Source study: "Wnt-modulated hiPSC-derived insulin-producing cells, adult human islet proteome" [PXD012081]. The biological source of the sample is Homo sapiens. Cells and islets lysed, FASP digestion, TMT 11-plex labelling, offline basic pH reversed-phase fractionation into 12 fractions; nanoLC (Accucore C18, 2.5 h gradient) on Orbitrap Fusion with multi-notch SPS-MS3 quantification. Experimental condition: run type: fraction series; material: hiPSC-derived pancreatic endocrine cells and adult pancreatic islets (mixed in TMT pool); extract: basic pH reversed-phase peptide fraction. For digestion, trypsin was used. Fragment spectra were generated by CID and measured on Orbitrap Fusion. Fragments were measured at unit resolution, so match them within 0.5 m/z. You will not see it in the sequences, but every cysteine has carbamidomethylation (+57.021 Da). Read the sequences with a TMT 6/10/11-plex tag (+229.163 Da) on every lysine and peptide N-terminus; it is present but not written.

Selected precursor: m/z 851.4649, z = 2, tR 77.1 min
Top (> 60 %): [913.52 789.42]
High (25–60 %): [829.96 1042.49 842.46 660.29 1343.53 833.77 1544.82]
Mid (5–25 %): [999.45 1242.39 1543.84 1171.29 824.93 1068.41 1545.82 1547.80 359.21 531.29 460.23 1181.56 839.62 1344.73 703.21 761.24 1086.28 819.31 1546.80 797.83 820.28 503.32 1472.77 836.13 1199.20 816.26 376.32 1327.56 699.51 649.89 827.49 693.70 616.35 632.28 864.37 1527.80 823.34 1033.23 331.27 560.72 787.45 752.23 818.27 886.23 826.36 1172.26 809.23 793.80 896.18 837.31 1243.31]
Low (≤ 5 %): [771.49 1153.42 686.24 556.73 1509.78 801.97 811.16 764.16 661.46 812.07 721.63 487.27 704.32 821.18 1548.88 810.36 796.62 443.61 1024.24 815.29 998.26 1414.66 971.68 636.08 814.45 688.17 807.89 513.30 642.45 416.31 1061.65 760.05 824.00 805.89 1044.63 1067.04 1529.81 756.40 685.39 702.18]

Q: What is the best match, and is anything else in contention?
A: ETAEEPLSIQSLR (99%)

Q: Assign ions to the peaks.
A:
616.35,y5
703.21,y6
816.26,y7
913.52,y8
1042.49,y9
1242.39,y11
1343.53,y12
359.21,b1
460.23,b2
531.29,b3
660.29,b4
789.42,b5
999.45,b7
1086.28,b8
1327.56,b10
1414.66,b11
1527.80,b12
685.39,y6-18
686.24,y6-17
513.30,b3-18
1068.41,b8-18
1181.56,b9-18
1509.78,b12-18
331.27,a1
632.28,a4
761.24,a5
503.32,y4 or a3
842.46,precursor-18(2+)
661.46,b4 13C
704.32,y6 13C
1243.31,y11 13C
1344.73,y12 13C

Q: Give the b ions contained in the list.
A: b1, b2, b3, b4, b5, b7, b8, b10, b11 and b12.

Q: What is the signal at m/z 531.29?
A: The ion observed at m/z 531.29 is b3. It represents the first 3 residues (ETA), charge 1+.

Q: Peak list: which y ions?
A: y5, y6, y7, y8, y9, y11 and y12.

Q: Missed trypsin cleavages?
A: None present.